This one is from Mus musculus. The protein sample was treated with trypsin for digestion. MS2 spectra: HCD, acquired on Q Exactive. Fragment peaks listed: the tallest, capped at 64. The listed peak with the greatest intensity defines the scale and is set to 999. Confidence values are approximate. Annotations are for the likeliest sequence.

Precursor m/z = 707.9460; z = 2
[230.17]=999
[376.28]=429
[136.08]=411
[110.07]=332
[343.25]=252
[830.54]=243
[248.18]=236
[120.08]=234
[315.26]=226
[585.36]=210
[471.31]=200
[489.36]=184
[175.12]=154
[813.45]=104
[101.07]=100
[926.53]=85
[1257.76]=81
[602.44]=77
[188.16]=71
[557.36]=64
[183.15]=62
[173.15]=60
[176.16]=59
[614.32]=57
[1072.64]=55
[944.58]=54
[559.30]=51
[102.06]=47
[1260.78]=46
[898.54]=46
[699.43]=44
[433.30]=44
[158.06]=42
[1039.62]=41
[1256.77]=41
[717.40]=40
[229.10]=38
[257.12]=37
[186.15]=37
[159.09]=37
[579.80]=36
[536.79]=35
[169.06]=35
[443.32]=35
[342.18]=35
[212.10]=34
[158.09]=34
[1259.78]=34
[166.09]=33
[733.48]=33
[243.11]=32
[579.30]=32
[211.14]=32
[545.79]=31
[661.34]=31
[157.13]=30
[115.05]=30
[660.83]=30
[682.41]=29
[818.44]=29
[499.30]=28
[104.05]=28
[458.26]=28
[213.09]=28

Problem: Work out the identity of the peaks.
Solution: 101.07 is immonium Q | 104.05 is immonium M | 230.17 is intact tag | 315.26 is a(1) | 342.18 is internal-PMI | 343.25 is b(1) | 376.28 is y(1) | 443.32 is a(2) | 471.31 is b(2) | 489.36 is y(2) | 557.36 is a(3) | 585.36 is b(3) | 602.44 is y(3) | 682.41 is b(4) | 699.43 is prec-17^2 | 733.48 is y(4) | 813.45 is b(5) | 830.54 is y(5) | 898.54 is a(6) | 926.53 is b(6) | 944.58 is y(6) | 1039.62 is b(7) | 1072.64 is y(7)

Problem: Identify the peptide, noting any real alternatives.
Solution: [+229.1629]-IQNPMILK[+229.1629], probability 0.99

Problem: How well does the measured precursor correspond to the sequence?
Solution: Taking 707.9464 as the calculated m/z, the error equals -0.6 ppm.

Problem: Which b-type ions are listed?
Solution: b1, b2, b3, b4, b5, b6 and b7.